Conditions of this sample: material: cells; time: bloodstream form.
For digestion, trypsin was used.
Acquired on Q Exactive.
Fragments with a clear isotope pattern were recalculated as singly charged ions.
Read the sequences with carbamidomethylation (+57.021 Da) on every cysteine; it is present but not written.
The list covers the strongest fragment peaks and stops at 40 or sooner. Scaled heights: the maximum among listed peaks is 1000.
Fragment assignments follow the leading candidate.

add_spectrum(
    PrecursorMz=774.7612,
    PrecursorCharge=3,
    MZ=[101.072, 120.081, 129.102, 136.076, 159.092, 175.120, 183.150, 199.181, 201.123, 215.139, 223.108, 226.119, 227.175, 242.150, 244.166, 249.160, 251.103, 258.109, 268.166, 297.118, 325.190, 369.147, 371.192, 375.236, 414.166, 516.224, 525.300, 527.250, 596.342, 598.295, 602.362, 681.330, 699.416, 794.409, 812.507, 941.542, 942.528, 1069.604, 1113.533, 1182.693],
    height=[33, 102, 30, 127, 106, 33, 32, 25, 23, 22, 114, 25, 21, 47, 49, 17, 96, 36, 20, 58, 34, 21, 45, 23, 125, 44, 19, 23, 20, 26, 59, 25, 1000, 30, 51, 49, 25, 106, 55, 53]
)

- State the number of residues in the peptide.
  Number of residues: 21.

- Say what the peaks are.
  101.072 Imm-Q, 136.076 Imm-Y, 175.120 y1, 201.123 int(TV), 215.139 int(TL), 223.108 a2, 226.119 int(PGA), 242.150 int(LQ), 251.103 b2, 258.109 int(QE), 268.166 int(IPG), 325.190 int(PGAV), 371.192 int(IQE), 375.236 y3, 414.166 b3, 525.300 int(PGAVVT), 527.250 b4, 602.362 y6, 681.330 b6-H2O, 699.416 y7, 794.409 b7-H2O, 812.507 y8, 941.542 y9, 1069.604 y10, 1182.693 y11

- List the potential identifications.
  SYYIATLQTVIQEIPGAVVTR
Conf.: 99%
Close rivals: none close

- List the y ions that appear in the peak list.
  y1, y3, y6, y7, y8, y9, y10 and y11.

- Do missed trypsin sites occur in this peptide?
  The peptide contains none.

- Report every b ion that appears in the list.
  b2, b3 and b4.